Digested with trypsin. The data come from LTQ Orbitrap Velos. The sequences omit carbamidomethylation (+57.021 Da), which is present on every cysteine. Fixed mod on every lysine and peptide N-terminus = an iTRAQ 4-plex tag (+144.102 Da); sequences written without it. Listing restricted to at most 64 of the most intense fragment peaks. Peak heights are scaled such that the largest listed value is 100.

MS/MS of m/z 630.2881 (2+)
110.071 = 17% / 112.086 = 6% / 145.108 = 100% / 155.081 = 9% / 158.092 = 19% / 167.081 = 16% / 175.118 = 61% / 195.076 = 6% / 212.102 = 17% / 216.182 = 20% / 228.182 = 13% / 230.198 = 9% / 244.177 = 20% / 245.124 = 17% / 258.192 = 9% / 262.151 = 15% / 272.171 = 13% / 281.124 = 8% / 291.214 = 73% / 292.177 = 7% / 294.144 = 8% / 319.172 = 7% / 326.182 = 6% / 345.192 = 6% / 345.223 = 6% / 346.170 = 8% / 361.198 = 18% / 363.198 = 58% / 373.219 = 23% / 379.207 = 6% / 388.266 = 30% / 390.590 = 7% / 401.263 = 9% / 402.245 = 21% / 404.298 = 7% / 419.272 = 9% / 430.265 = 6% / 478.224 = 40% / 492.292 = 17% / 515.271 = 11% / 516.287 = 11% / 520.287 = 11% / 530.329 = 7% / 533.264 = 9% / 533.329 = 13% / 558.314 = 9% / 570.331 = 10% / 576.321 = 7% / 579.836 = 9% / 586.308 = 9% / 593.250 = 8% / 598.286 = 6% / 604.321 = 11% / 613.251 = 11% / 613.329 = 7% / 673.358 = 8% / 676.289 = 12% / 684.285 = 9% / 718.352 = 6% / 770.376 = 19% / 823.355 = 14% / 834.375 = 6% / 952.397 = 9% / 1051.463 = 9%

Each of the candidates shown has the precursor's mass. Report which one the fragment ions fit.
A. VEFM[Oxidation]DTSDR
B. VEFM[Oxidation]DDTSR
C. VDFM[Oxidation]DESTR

It is B, VEFM[Oxidation]DDTSR.

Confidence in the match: very high
Peak annotations: 112.086 = Imm-R-NH3, 145.108 = cleaved tag, 158.092 = y(1)-NH3, 175.118 = y(1), 216.182 = a(1), 244.177 = b(1), 245.124 = y(2)-NH3, 262.151 = y(2), 345.192 = y(3)-H2O, 345.223 = a(2), 346.170 = y(3)-NH3, 363.198 = y(3), 373.219 = b(2), 478.224 = y(4), 492.292 = a(3), 520.287 = b(3), 593.250 = y(5), 598.286 = prec-CH4SO^2, 676.289 = y(6)-CH4SO, 718.352 = b(5)-CH4SO, 823.355 = y(7)-CH4SO, 952.397 = y(8)-CH4SO